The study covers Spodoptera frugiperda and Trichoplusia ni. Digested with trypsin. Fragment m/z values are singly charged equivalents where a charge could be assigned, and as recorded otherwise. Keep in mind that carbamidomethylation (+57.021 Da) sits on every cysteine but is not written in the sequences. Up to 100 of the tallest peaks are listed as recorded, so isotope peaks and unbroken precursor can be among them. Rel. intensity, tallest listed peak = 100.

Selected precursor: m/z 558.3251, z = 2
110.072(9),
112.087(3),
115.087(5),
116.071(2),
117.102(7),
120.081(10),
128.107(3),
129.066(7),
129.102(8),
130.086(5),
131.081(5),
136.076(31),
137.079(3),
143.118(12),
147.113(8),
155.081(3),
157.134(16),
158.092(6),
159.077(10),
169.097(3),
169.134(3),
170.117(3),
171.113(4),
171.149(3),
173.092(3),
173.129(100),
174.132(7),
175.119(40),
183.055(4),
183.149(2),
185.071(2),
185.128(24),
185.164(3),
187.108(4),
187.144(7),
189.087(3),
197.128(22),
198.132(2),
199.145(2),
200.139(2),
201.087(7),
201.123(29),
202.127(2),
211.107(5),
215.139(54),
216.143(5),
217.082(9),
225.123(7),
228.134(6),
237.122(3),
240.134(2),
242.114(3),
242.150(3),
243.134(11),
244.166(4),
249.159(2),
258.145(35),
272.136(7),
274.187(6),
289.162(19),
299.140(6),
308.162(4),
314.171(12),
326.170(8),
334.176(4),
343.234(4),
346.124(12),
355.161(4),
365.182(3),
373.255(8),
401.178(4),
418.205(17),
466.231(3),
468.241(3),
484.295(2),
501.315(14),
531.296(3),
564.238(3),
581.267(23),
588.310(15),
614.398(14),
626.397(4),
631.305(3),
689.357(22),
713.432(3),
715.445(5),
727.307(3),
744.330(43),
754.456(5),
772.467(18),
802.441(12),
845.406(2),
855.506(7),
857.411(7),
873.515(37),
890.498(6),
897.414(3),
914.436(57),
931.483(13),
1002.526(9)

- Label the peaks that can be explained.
  175.119 y(1)
274.187 y(2)
373.255 y(3)
501.315 y(4)
614.398 y(5)
715.445 y(6)
772.467 y(7)
873.515 y(8)
243.134 b(2)
158.092 y(1)-NH3
754.456 y(7)-H2O
855.506 y(8)-H2O
225.123 b(2)-H2O
326.170 b(3)-H2O
215.139 a(2)
112.087 R-NH3 immonium
216.143 a(2) 13C

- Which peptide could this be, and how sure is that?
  {"EITGTLQVVR": "near certain"}